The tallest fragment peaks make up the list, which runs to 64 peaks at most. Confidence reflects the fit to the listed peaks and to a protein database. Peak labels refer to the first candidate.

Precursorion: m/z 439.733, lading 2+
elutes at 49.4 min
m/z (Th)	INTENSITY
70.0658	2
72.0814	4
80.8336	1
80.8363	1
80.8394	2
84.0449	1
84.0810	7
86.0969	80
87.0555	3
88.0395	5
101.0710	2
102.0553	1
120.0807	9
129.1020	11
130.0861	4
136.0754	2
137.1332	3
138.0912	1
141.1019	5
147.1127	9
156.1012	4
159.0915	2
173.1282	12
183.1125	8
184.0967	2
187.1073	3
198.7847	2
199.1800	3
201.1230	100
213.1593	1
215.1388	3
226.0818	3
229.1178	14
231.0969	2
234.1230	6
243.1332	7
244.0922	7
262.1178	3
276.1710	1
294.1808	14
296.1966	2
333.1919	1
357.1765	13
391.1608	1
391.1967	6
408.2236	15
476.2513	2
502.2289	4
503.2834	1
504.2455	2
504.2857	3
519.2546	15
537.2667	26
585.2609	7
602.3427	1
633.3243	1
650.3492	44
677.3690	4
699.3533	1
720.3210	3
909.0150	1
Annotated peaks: imm E-H2O at 84.0449, imm K-NH3 at 84.0810, imm L/I at 86.0969, imm N at 87.0555, a1+ at 88.0395, imm E at 102.0553, imm F at 120.0807, y1-H2O+ at 129.1020, y1-NH3+ at 130.0861, y1+ at 147.1127, a2+ at 201.1230, int IE-CO at 215.1388, int EN-H2O at 226.0818, b2+ at 229.1178, int NF-CO at 234.1230, int IE at 243.1332, int EN at 244.0922, int NF at 262.1178, y2-H2O+ at 276.1710, y2+ at 294.1808, int IEN at 357.1765, int ENF at 391.1608, y3-NH3+ at 391.1967, y3+ at 408.2236, int IENF at 504.2455, y4-H2O+ at 519.2546, y4+ at 537.2667, y5-NH3+ at 633.3243, y5+ at 650.3492
Candidate sequences: {"DLIENFK": "99%"}
Mods: none; Matched intensity: 82%; Source protein: Annexin (G4VI62); Location: 75-81; Observed mass: 877.451 Da; Stretches of unproven order: D1-L2

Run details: The sample material stems from Schistosoma mansoni. Reanalysis of shotgun proteomics data from dissected esophageal fragments of adult Schistosoma mansoni worms, aimed at characterising esophageal gland proteins (such as MEG proteins) as potential vaccine antigens. The original design compared esophageal fragments with the posterior male body as a reference proteome. enzyme=trypsin. Tandem mass spectra were obtained on Q Exactive HF.